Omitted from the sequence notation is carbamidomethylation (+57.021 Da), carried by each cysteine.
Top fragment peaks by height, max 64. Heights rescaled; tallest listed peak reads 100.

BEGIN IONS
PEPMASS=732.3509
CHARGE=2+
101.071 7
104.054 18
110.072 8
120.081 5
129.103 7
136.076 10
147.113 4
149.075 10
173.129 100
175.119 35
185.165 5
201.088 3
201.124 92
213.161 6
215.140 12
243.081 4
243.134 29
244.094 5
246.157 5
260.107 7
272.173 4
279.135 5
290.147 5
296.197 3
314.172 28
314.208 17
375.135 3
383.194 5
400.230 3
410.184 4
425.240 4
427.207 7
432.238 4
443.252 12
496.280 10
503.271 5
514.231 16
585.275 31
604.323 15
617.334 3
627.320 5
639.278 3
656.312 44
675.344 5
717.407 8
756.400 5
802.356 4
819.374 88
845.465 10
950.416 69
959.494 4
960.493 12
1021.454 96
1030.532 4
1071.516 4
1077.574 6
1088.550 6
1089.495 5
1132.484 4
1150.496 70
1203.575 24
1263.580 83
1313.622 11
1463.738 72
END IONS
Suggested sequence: TVLEAMYAASHDR
Confidence: 0.99
Modified residues: none
Monoisotopic mass: 1462.6875 Da
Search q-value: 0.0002
Protein: 3-hydroxybutyryl-CoA dehydrogenase (mmgB1, A0ABY3YV66)
Species: Streptomyces rimosus
Precursor neutral mass: 1462.687 Da
Peak identities: 173.129: a2, 1021.454: y9, 201.124: b2, 819.374: y7, 1263.580: y11, 1150.496: y10, 950.416: y8, 656.312: y6, 175.119: y1, 585.275: y5, 243.134: internal-LE, 314.172: internal-LEA, 104.054: immonium M, 314.208: b3, 443.252: b4, 215.140: internal-LE-CO, 496.280: b5-H2O, 136.076: immonium Y, 110.072: immonium H, 427.207: y3, 213.161: internal-VL, 185.165: internal-VL-CO, 290.147: y2, 627.320: b6-H2O, 1132.484: y10-H2O, 425.240: b4-H2O, 802.356: y7-NH3, 296.197: b3-H2O, 201.088: internal-EA

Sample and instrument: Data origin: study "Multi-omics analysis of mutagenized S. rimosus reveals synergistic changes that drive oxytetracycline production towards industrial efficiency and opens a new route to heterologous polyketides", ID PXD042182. Sample species: Streptomyces rimosus subsp. rimosus. Experimental condition: material: cells. Protease: trypsin. Instrument of acquisition: Q Exactive HF. Note that fragments of known charge are reported as if singly charged.